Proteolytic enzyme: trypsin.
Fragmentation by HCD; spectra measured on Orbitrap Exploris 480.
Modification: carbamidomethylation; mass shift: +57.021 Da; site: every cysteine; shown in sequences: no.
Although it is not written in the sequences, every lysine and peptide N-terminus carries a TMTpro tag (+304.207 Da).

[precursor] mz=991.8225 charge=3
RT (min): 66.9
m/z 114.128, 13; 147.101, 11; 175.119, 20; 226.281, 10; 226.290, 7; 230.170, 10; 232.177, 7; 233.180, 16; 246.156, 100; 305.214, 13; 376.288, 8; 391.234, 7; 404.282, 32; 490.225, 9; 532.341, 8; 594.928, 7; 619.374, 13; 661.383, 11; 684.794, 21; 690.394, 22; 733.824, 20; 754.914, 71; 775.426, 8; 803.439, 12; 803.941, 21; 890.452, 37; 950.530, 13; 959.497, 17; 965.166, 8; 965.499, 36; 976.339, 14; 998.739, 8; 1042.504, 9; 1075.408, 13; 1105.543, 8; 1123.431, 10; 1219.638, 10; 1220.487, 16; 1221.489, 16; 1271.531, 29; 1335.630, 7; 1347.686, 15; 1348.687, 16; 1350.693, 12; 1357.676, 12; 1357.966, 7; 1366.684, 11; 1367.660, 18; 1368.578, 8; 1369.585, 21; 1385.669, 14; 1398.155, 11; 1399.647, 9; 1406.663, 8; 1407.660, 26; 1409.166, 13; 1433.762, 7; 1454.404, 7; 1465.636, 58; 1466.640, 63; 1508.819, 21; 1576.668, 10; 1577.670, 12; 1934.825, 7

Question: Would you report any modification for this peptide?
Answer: Yes. What should be reported: phosphorylation on Y15.

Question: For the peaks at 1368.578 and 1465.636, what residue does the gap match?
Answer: A residue mass of 97.053, that of proline (P), matches the observed gap of 97.058.

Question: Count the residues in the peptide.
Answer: 20 amino acid residues.

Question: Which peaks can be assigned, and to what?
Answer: 175.119 [y1+]; 246.156 [y2+]; 305.214 [whole tag]; 376.288 [a1+]; 391.234 [internal-PPPV]; 404.282 [b1+]; 490.225 [y4+]; 532.341 [b2+]; 619.374 [internal-GKE]; 661.383 [b3+]; 684.794 [y11++]; 690.394 [b7++]; 754.914 [b8++]; 775.426 [b4+]; 803.439 [b9++]; 803.941 [b9++ iso1]; 890.452 [b5+]; 976.339 [y7+]; 1042.504 [y15++]; 1075.408 [y8+]; 1271.531 [y10+]; 1368.578 [y11+]; 1465.636 [y12+]; 1466.640 [y12+ iso1]; 1508.819 [b8+]; 1576.668 [y13-H2O+]; 1577.670 [y13-H2O+ iso1]

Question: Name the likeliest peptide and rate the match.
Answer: VQENDGKEPPPVVNY[Phospho]EEDAR
Est. probability: 99%
Other possibilities: none in contention

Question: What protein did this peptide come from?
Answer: Tyrosine-protein kinase Fer (FER, P16591), residues 388 to 407.

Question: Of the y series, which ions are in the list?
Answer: y1, y2, y4, y7, y8, y10, y11, y12 and y15.